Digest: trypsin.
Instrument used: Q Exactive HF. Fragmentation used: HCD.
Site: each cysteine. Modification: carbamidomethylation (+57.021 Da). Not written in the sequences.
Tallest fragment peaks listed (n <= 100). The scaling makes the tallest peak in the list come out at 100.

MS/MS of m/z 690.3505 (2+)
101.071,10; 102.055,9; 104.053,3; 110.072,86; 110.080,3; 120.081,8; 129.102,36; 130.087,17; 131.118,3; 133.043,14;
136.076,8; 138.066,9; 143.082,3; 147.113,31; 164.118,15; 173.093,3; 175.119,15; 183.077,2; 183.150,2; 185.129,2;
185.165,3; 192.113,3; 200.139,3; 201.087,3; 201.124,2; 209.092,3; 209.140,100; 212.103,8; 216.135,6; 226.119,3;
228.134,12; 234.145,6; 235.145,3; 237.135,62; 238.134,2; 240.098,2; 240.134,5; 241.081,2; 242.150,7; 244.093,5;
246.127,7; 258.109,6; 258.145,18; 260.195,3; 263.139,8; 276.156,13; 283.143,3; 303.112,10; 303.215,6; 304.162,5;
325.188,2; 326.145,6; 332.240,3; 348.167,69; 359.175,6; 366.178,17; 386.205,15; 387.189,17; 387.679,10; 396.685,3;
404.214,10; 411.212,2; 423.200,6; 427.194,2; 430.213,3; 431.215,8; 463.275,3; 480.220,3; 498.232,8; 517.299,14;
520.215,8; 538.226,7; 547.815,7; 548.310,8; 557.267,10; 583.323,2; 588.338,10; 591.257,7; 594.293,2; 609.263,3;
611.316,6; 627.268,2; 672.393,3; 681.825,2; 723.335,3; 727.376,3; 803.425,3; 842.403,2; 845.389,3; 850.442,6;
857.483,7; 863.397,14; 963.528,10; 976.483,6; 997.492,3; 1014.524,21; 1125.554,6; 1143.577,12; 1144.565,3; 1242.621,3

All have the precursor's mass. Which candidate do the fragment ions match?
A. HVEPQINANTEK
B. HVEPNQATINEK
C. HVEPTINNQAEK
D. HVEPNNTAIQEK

It is D, HVEPNNTAIQEK.

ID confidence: almost certain
Assigned peaks:
ion	m/z
y1+	147.113
y2+	276.156
y3+	404.214
y4+	517.299
y5+	588.338
y7+	803.425
y9+	1014.524
y10+	1143.577
y11+	1242.621
b2+	237.135
b3+	366.178
b7++	396.685
b8+	863.397
b9+	976.483
y1-H2O+	129.102
y1-NH3+	130.087
y2-H2O+	258.145
y3-H2O+	386.205
y3-NH3+	387.189
y9-NH3+	997.492
y10-H2O+	1125.554
b3-H2O+	348.167
b7-H2O++	387.679
b8-H2O+	845.389
b8-H2O++	423.200
a2+	209.140
TA internal	173.093
AI internal	185.129
PN internal	212.103
QE-H2O internal	240.098
IQ internal	242.150
QE internal	258.109
PNN internal	326.145
PNNT internal	427.194
PNNTA internal	498.232
PNNTAI internal	611.316
Imm-Q	101.071
Imm-E	102.055
Imm-H	110.072